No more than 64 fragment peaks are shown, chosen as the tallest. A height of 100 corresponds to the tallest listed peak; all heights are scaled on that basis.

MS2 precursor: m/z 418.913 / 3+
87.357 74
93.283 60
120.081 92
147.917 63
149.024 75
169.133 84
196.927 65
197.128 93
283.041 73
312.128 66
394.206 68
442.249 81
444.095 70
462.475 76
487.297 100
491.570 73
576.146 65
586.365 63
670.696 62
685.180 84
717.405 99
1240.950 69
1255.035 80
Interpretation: EIVPVMVPSRK
How sure: 90%
Mods: none
Molecular formula: C56H99N15O15S
Bonds covered: 3 of 10
Protein: Acetyl-CoA acetyltransferase 2 (ACAT2, A0A671V3K3)
Position in protein: 204-214
Observed mass: 1253.717 Da
Residues whose order the peaks leave open: E1-V5, P8-K11
Peak annotations: 487.30 (y(4)); 586.37 (y(5)); 717.41 (y(6))

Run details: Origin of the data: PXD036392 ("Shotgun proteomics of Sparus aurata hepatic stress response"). The specimen is from Sparus aurata. Sample conditions: material: liver; trial: overcrowding; time: 54 days. The proteins had been digested by trypsin. Tandem mass spectra were obtained on Q Exactive.